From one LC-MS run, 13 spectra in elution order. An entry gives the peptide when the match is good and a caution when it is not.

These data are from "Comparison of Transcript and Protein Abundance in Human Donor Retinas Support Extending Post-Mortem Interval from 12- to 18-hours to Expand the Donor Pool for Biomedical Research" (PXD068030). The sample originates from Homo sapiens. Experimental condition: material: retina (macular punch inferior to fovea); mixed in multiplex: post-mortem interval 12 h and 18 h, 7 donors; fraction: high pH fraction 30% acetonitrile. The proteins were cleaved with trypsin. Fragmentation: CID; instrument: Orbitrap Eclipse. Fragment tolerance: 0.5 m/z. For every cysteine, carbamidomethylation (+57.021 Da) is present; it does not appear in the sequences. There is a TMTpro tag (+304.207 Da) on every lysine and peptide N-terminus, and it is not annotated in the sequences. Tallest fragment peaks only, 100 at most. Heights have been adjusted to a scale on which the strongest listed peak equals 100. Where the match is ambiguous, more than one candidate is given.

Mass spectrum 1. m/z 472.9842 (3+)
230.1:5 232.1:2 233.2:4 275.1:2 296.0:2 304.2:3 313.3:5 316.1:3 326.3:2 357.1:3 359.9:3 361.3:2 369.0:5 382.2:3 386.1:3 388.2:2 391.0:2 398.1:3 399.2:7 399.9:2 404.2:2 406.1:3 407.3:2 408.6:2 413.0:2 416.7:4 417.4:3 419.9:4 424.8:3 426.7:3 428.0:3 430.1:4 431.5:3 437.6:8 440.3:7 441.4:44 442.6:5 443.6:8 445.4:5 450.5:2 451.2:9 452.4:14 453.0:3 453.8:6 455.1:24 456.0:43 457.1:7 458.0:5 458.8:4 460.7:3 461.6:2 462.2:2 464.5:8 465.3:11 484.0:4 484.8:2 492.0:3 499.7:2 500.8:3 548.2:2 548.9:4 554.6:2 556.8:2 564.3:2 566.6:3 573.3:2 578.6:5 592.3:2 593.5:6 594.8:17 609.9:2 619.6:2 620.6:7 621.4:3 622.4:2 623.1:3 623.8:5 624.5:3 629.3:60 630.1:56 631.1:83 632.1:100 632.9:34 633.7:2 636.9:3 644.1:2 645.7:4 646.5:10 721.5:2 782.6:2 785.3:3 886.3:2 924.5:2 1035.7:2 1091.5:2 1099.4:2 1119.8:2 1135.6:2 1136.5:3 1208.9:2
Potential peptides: unknown
Neutral mass: 1415.931 Da

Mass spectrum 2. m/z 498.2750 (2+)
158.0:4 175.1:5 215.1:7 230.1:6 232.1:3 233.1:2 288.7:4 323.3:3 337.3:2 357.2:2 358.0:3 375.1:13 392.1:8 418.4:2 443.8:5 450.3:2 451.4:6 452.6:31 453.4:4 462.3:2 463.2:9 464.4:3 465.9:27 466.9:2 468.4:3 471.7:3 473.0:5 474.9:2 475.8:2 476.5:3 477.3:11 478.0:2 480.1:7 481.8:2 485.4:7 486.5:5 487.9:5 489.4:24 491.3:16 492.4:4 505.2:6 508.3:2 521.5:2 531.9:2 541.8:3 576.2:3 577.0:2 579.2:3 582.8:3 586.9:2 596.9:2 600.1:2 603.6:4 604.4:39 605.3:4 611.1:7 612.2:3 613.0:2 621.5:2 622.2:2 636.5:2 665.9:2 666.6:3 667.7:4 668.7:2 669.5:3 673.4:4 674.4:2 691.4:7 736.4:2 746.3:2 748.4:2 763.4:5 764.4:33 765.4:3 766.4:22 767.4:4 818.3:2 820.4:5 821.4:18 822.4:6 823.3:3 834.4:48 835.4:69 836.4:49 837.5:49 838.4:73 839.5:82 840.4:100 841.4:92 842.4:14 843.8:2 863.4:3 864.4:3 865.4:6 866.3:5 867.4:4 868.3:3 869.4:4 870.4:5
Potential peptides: unassigned
Neutral mass: 994.535 Da

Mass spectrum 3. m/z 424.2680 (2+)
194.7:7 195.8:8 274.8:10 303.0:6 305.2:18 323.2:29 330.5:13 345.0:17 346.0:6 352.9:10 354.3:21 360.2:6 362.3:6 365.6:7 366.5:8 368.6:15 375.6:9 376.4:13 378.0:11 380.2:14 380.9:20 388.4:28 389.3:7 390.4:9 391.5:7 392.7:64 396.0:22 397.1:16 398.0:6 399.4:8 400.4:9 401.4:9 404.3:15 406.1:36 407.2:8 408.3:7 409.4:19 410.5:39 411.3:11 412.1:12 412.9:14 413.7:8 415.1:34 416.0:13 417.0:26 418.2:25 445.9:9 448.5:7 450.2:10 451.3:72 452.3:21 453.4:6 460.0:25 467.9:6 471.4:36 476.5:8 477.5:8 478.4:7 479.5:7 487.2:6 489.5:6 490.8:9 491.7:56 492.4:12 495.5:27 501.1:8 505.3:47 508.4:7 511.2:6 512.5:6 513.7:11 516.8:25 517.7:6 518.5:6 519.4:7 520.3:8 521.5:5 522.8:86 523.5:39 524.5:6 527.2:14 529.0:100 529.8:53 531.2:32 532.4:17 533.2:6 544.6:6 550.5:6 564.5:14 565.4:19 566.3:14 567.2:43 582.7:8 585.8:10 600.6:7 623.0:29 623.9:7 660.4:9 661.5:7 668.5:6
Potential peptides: unknown
Neutral mass: 846.521 Da

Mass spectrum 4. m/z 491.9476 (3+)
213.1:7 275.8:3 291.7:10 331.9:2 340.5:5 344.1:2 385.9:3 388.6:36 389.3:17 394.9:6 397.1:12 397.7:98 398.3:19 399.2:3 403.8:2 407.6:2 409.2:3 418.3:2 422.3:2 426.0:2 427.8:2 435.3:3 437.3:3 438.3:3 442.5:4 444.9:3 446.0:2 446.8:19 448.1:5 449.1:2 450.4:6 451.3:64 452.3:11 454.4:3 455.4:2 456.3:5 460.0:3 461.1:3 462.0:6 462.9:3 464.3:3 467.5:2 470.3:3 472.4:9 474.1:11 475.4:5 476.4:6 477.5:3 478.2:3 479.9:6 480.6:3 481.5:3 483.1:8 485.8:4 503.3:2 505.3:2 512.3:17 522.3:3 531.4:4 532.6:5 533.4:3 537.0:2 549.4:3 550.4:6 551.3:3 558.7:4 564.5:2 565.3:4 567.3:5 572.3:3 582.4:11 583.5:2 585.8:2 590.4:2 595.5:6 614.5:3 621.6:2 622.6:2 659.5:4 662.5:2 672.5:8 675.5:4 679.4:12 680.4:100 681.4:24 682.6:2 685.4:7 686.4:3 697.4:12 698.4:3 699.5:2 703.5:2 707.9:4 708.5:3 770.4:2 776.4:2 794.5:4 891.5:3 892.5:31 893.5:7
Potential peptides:
  FDLPDMK 0.99
Bonds covered: 5 of 6; Species: Homo sapiens; Neutral mass: 1472.821 Da; Residues whose order the peaks leave open: F1-D2
Peak identities: 451.3: y1, 582.4: y2, 291.7: y2^2, 697.4: y3, 794.5: y4, 397.7: y4^2, 567.3: b2, 680.4: b3, 892.5: b5, 446.8: b5^2, 679.4: y3-18, 583.5: y2+i, 681.4: b3+i, 698.4: y3+i, 893.5: b5+i

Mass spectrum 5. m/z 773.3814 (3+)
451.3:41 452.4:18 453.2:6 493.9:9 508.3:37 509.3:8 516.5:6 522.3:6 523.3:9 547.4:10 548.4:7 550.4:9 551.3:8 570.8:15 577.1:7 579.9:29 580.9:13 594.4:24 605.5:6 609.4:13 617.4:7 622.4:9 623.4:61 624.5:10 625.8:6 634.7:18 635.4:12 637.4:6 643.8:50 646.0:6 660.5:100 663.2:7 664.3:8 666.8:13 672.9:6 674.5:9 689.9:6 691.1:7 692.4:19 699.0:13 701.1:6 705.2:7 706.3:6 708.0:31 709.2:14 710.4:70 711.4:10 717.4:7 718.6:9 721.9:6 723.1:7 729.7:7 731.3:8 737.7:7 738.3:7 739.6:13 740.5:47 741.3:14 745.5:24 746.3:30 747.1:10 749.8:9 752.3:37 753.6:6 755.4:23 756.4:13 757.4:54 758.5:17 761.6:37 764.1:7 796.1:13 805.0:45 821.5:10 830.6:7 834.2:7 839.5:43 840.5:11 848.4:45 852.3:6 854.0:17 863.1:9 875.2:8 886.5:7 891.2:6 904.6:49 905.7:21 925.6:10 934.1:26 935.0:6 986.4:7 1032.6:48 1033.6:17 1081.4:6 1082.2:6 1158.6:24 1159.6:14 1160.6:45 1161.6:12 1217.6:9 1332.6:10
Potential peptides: no reliable match
Neutral mass: 2317.122 Da

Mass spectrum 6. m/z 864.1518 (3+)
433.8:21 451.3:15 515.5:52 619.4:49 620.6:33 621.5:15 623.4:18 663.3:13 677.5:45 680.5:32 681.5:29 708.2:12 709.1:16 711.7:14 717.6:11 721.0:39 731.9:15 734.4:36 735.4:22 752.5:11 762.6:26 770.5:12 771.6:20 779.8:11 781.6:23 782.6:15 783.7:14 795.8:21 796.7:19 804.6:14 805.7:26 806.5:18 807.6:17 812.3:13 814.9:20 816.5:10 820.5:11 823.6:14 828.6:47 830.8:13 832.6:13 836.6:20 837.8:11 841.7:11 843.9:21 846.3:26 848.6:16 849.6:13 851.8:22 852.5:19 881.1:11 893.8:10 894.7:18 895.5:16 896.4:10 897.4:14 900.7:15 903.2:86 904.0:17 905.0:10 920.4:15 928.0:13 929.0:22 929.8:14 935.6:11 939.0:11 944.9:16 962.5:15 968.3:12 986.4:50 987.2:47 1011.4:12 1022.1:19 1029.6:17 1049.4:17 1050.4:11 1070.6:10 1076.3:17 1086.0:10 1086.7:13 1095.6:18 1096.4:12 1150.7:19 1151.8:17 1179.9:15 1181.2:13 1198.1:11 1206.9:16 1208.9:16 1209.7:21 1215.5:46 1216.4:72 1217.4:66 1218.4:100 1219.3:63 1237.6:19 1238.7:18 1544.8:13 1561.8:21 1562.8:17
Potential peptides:
  KEYPNLSTSLDDAFLLR 0.99
Bonds covered: 11 of 16; Species: Homo sapiens; Neutral mass: 2589.434 Da; Residues whose order the peaks leave open: K1-E2, P4-L6, L10-D11
Peak identities: 619.4: y5, 734.4: y6, 962.5: y8, 1049.4: y9, 1150.7: y10, 1237.6: y11, 1561.8: y14, 781.6: y14^2, 433.8: b2^2, 1029.6: b3, 515.5: b3^2, 677.5: b6^2, 721.0: b7^2, 771.6: b8^2, 814.9: b9^2, 929.0: b11^2, 986.4: b12^2, 1022.1: b13^2, 1095.6: b14^2, 1208.9: b16^2, 848.6: b2-18, 735.4: y6+i, 1050.4: y9+i, 1151.8: y10+i, 1238.7: y11+i, 1562.8: y14+i

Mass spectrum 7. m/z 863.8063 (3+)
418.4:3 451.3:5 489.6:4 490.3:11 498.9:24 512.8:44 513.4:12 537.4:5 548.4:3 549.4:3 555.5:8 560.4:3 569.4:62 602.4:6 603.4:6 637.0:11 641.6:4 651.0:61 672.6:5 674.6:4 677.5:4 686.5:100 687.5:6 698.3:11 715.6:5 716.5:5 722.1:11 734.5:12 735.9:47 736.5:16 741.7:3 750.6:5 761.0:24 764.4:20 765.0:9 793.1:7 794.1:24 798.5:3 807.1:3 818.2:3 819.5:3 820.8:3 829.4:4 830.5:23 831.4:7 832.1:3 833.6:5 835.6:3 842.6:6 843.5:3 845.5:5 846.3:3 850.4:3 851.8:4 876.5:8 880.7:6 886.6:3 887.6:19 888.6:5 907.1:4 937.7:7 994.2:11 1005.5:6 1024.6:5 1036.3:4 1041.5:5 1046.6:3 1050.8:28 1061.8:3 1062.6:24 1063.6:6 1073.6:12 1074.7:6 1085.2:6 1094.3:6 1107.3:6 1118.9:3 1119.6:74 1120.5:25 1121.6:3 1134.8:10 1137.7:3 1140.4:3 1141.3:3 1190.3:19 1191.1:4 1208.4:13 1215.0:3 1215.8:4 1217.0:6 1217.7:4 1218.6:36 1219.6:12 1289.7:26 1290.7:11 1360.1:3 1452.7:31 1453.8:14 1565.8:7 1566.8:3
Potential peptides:
  LLALDGHLYAVGGECLLSVER 0.99
Bonds covered: 17 of 20; Species: Homo sapiens; Neutral mass: 2588.397 Da; Residues whose order the peaks leave open: L2-A3, S18-E20
Peak identities: 490.3: y4, 603.4: y5, 716.5: y6, 876.5: y7, 1005.5: y8, 1062.6: y9, 1119.6: y10, 1218.6: y11, 1289.7: y12, 1452.7: y13, 1565.8: y14, 418.4: b1, 602.4: b3, 715.6: b4, 830.5: b5, 887.6: b6, 1024.6: b7, 512.8: b7^2, 1137.7: b8, 569.4: b8^2, 651.0: b9^2, 686.5: b10^2, 735.9: b11^2, 764.4: b12^2, 793.1: b13^2, 994.2: b16^2, 1050.8: b17^2, 1208.4: b20^2, 513.4: b2-18, 1134.8: b19-18^2, 831.4: b5+i, 888.6: b6+i, 1063.6: y9+i, 1120.5: y10+i, 1219.6: y11+i, 1290.7: y12+i, 1453.8: y13+i, 1566.8: y14+i

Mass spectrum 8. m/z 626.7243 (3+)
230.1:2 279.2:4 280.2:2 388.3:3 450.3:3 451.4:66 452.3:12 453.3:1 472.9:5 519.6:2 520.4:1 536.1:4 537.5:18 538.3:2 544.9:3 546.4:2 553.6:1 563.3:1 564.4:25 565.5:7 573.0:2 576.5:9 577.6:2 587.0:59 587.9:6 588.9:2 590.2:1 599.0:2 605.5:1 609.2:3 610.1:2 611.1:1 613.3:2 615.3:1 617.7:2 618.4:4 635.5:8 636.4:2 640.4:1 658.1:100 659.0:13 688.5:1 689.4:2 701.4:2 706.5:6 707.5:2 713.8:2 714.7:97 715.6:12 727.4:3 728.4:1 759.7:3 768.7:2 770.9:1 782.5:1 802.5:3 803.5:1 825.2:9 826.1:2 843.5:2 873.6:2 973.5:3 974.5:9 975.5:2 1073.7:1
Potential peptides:
  IDVLQAEVAALK 0.98
Bonds covered: 7 of 11; Species: Homo sapiens; Neutral mass: 1877.151 Da; Residues whose order the peaks leave open: I1-Q5
Peak identities: 451.4: y1, 564.4: y2, 635.5: y3, 706.5: y4, 873.6: b5, 472.9: b6^2, 537.5: b7^2, 587.0: b8^2, 658.1: b10^2, 714.7: b11^2, 546.4: y2-18, 618.4: y3-17, 689.4: y4-17, 727.4: b4-18, 452.3: y1+i, 565.5: y2+i, 636.4: y3+i, 707.5: y4+i, 728.4: b4-18+i

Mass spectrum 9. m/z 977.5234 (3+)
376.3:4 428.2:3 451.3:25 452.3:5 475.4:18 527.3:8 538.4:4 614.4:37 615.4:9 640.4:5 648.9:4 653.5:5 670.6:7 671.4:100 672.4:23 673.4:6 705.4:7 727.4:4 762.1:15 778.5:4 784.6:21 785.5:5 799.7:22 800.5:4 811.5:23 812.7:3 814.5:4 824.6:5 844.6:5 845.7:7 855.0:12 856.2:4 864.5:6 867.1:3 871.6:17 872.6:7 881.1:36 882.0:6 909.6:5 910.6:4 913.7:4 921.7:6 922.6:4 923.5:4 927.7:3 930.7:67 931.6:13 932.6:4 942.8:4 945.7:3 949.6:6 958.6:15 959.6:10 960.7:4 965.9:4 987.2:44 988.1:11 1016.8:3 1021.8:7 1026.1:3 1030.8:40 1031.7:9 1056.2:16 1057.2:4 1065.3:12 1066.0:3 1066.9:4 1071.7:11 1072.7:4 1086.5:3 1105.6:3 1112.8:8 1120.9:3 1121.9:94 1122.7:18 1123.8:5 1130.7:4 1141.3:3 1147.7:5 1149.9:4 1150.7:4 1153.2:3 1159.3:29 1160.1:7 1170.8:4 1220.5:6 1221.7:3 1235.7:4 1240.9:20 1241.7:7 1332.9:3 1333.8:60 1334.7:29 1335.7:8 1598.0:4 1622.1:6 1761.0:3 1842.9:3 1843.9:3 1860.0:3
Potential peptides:
  AVPTGDMEDLPCGLVLSSIGYK 0.99
Bonds covered: 15 of 21; Species: Homo sapiens; Neutral mass: 2929.548 Da; Residues whose order the peaks leave open: P3-D6, M7-E8, P11-G13
Peak identities: 451.3: y1, 614.4: y2, 671.4: y3, 784.6: y4, 871.6: y5, 958.6: y6, 1071.7: y7, 1170.8: y8, 1598.0: y12, 799.7: y12^2, 913.7: y14^2, 376.3: b1, 475.4: b2, 845.7: b6, 1105.6: b8, 1220.5: b9, 1333.8: b10, 824.6: b13^2, 1761.0: b14, 881.1: b14^2, 1860.0: b15, 930.7: b15^2, 987.2: b16^2, 1030.8: b17^2, 1130.7: b19^2, 1159.3: b20^2, 1240.9: b21^2, 653.5: y3-18, 1065.3: b18-18^2, 1121.9: b19-18^2, 452.3: y1+i, 615.4: y2+i, 672.4: y3+i, 785.5: y4+i, 872.6: y5+i, 959.6: y6+i, 1072.7: y7+i, 1221.7: b9+i, 1334.7: b10+i

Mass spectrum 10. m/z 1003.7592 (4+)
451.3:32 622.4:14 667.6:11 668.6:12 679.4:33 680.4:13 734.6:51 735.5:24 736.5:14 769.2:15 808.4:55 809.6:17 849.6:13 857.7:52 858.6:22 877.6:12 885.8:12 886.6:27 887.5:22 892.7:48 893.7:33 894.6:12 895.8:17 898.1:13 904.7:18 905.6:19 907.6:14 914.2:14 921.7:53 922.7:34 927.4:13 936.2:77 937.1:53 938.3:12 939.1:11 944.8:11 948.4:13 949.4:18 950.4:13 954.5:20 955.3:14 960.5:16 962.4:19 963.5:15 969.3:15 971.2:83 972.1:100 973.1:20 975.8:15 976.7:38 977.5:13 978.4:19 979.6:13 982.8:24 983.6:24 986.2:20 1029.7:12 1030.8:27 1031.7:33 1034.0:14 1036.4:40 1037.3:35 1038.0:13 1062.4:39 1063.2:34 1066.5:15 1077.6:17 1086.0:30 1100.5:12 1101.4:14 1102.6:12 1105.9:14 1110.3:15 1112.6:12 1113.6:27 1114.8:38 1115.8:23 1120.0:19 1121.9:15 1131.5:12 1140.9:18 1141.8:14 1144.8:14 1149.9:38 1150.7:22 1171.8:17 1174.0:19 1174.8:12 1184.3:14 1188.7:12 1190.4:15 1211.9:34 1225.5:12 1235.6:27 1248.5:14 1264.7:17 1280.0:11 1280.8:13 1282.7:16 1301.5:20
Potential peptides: no reliable match
Neutral mass: 4011.008 Da

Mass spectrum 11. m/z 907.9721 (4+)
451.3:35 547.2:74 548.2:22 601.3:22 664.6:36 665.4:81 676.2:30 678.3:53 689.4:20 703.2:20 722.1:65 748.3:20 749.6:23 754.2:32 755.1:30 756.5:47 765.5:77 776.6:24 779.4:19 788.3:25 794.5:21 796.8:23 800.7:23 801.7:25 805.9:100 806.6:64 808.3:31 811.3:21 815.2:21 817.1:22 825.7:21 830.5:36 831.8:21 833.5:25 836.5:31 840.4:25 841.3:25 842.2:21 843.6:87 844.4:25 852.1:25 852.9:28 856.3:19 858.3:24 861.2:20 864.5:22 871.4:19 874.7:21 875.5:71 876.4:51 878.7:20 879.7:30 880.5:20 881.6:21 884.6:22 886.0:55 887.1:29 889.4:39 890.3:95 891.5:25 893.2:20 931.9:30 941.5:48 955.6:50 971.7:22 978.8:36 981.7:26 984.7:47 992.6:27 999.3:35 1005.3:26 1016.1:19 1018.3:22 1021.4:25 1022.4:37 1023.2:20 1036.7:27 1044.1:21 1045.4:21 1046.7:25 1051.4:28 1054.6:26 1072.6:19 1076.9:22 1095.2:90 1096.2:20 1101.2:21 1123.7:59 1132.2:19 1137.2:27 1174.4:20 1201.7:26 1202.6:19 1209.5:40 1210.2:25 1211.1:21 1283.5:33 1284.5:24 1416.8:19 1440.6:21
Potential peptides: unidentified
Neutral mass: 3627.859 Da

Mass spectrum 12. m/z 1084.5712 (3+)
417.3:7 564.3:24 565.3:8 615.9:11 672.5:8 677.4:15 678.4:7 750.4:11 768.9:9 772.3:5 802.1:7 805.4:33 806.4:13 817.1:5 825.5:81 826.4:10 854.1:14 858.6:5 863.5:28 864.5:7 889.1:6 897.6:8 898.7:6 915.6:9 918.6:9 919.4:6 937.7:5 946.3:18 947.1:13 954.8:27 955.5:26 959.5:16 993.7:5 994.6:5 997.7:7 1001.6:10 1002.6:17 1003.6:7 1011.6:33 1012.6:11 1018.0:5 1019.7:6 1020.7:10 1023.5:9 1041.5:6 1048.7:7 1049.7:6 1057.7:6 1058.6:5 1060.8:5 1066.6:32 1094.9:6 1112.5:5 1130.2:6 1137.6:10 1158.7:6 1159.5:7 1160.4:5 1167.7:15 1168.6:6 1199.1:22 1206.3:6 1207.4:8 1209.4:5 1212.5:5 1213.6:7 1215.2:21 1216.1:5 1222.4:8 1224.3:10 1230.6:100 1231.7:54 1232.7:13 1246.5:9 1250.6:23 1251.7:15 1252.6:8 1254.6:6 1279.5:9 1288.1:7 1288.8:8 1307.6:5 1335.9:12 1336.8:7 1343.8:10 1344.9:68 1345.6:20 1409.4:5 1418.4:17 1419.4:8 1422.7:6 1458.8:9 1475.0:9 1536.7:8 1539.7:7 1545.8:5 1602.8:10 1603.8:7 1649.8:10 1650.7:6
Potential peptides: unknown
Neutral mass: 3250.692 Da

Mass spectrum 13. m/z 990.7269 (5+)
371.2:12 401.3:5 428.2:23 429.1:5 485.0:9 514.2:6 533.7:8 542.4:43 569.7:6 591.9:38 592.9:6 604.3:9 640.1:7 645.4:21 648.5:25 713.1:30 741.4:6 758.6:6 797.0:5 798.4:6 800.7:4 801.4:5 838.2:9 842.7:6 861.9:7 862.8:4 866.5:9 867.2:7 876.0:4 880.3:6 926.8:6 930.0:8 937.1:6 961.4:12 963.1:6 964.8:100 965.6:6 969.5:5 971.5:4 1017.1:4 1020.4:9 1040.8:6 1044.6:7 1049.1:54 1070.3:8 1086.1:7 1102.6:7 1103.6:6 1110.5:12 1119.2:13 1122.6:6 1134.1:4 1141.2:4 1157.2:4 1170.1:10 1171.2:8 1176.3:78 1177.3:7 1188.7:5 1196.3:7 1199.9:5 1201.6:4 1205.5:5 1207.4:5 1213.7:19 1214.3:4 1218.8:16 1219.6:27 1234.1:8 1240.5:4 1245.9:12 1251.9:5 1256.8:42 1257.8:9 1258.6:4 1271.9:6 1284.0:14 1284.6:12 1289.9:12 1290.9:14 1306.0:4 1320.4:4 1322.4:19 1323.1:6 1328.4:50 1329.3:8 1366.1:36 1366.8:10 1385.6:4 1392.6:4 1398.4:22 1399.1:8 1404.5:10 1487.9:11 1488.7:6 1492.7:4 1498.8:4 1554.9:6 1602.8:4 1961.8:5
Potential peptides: not identified
Neutral mass: 4948.598 Da